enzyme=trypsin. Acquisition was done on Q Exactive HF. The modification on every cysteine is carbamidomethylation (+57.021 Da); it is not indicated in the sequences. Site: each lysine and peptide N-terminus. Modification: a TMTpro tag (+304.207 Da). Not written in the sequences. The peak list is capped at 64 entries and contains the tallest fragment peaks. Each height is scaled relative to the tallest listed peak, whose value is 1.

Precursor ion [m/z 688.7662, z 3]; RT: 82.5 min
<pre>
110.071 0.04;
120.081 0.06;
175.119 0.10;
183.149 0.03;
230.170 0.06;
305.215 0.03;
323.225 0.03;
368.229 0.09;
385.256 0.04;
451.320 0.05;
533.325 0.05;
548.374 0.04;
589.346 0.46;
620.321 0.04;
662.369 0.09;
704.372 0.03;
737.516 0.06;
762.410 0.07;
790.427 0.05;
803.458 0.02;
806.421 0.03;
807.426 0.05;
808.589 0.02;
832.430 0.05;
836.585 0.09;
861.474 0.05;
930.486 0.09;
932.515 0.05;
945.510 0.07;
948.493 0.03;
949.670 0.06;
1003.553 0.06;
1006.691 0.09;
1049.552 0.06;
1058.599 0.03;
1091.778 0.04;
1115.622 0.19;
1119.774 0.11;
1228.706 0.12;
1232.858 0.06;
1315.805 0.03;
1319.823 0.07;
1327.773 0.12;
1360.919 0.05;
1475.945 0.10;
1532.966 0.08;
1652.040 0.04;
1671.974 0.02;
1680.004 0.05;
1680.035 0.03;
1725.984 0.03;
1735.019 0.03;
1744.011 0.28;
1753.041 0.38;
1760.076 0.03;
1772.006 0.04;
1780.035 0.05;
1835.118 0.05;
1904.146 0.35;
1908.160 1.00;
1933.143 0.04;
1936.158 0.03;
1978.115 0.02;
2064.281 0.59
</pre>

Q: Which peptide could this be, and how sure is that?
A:
#1 KVIGILQDGFPIR (confidence 99%)

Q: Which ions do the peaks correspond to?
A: immonium F 120.081, y1 175.119, intact tag 305.215, y3-17 368.229, y3 385.256, y5 589.346, y6 704.372, b1 737.516, a2 808.589, y7 832.430, b2 836.585, y8 945.510, b3 949.670, b4 1006.691, y9 1058.599, a5 1091.778, y10 1115.622, b5 1119.774, y11 1228.706, b6 1232.858, y12 1327.773, b7 1360.919, b8 1475.945, b9 1532.966, a10 1652.040, b10 1680.035, prec 2064.281

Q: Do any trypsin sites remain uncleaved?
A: 1, C-terminal to K1.

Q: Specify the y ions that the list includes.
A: y1, y3, y5, y6, y7, y8, y9, y10, y11 and y12.

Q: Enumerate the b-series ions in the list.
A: b1, b2, b3, b4, b5, b6, b7, b8, b9 and b10.

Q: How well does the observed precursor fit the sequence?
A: Since the calculated m/z is 688.7657, the error works out to +0.7 ppm.